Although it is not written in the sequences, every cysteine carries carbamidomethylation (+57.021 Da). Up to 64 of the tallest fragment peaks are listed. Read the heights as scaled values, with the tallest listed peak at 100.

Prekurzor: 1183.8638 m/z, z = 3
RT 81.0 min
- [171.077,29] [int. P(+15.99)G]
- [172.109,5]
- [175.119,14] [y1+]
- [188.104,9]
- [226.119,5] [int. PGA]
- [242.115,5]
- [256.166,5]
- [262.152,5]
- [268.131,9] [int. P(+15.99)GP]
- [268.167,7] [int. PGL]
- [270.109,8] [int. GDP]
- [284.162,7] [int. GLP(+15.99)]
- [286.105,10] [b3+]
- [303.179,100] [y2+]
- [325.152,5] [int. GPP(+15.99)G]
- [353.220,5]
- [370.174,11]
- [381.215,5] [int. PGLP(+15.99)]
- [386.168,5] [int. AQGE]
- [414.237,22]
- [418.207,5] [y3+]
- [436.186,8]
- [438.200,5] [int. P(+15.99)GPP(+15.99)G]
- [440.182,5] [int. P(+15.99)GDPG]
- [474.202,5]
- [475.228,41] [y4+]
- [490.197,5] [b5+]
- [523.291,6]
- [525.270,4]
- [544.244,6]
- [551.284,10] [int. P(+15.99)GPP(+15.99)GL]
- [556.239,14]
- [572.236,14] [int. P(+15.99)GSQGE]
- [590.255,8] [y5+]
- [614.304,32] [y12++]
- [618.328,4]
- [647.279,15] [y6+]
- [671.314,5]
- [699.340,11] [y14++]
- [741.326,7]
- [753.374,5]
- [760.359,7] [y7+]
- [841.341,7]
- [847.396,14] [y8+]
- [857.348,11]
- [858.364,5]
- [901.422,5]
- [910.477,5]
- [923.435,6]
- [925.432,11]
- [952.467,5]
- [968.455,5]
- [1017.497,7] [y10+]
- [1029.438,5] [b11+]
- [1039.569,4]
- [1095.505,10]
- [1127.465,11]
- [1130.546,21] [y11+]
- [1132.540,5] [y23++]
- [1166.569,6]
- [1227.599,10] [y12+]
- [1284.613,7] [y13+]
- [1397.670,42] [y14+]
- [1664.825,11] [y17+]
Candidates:
* GDP(+15.99)GFPGAQGEP(+15.99)GSQGEP(+15.99)GDPGLP(+15.99)GPP(+15.99)GLSIGDGDQR: doubtful
* GDPGFP(+15.99)GAQGEP(+15.99)GSQGEP(+15.99)GDPGLP(+15.99)GPP(+15.99)GLSIGDGDQR: doubtful
* GDP(+15.99)GFP(+15.99)GAQGEPGSQGEP(+15.99)GDPGLP(+15.99)GPP(+15.99)GLSIGDGDQR: doubtful
These differ only in where the modification sits.

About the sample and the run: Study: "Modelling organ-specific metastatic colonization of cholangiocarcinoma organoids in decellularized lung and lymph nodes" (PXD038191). Organism: Homo sapiens. The sample: material: decellularized lung tissue. The digestion used trypsin. Acquisition details: instrument Orbitrap Fusion Lumos, fragmentation HCD.